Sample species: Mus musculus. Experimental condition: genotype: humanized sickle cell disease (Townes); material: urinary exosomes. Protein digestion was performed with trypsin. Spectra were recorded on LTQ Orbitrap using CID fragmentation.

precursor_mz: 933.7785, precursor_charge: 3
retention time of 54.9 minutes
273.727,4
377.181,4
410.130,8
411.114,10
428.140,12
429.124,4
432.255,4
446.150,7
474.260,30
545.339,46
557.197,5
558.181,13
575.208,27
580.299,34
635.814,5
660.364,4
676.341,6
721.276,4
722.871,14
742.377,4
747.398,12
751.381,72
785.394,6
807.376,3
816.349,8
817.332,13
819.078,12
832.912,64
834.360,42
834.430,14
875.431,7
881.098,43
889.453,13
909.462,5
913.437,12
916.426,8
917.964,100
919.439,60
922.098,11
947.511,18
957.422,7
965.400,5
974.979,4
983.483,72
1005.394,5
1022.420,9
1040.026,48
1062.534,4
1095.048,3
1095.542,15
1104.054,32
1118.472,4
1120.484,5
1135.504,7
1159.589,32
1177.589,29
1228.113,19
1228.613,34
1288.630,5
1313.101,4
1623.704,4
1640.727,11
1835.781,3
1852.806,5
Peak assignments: 432.26 y3 +KER; 545.34 y4 +I; 660.36 y5 +D; 747.40 y6 +S; 834.43 y7 +S; 947.51 y8 +L; 474.26 y8^2+; 1062.53 y9 +D; 1159.59 y10 +P; 580.30 y10^2+; 1288.63 y11 +E; 722.87 y12^2+ +R; 751.38 y13^2+ +G; 832.91 y14^2+ +Y; 889.45 y15^2+ +L; 917.96 y16^2+ +G; 983.48 y17^2+ +M; 1040.03 y18^2+ +L; 1104.05 y19^2+ +Q; 1177.59 y20^2+ +F; 1228.11 y21^2+ +T; 819.08 y21^3+; 881.10 y23^3+ +GE; 446.15 b4; 721.28 b6 +FQ; 834.36 b7 +L; 965.40 b8 +M; 1022.42 b9 +G; 1135.50 b10 +L; 1640.73 b14; 1852.81 b16 +PD; 1313.10 b23^2+; 635.81 y11-H2O^2+; 742.38 y13-H2O^2+; 974.98 y17-NH3^2+; 1095.05 y19-H2O^2+; 1095.54 y19-NH3^2+; 428.14 b4-H2O; 575.21 b5-H2O; 816.35 b7-H2O; 817.33 b7-NH3; 1005.39 b9-NH3; 1118.47 b10-NH3; 1623.70 b14-NH3; 1835.78 b16-NH3; 377.18 int. TFQ; 1228.61 y21^2+ iso1
Assignment: [Carbamyl]-DGETFQLMGLYGREPDLSSDIKER (0.45)